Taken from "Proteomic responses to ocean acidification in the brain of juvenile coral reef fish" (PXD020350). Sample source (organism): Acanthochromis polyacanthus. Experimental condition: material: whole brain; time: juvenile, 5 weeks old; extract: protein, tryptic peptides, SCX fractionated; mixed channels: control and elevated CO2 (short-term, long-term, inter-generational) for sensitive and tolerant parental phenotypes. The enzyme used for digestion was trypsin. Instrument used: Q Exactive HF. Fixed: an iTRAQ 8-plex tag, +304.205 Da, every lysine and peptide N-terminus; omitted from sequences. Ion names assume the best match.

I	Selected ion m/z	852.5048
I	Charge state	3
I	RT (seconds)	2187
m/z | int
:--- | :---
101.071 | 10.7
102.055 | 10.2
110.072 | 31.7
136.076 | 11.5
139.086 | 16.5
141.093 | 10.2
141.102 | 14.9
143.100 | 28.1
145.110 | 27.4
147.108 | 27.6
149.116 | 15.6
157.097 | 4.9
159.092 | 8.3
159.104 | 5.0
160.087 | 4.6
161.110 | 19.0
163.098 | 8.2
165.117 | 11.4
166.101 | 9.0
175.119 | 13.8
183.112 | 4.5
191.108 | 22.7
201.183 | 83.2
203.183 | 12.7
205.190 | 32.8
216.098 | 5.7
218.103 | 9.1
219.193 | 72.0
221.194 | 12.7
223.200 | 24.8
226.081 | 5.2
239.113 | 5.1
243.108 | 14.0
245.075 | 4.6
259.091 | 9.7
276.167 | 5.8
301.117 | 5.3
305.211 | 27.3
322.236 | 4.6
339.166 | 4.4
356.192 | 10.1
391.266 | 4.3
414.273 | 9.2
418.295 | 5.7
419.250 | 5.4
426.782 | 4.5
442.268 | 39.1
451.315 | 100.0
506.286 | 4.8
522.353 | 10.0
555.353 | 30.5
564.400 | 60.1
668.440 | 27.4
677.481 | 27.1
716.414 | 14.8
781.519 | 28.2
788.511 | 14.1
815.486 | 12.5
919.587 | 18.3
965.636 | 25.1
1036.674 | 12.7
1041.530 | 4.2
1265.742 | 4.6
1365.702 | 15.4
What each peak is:
y1 +K: 451.32
y2 +L: 564.40
y3 +L: 677.48
y5 +NQ: 919.59
b1 +H: 442.27
b2 +I: 555.35
b3 +L: 668.44
b4 +L: 781.52
b4++: 391.27
b5++ +A: 426.78
b6 +I: 965.64
b7 +A: 1036.67
b9 +ND: 1265.74
y4-NH3: 788.51
a1: 414.27
int LNQ: 356.19
Imm-Q: 101.07
Imm-E: 102.06
Imm-H: 110.07
tag ion: 305.21
Suggested sequence: HILLAIANDEELNQLLK
Confidence: secure
Intensity explained: 43%
Bond coverage: 12 of 16
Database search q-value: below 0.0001
Measured neutral mass: 2554.493 Da
Order not fixed by the main ion series: N8-D9, E10-L12, N13-Q14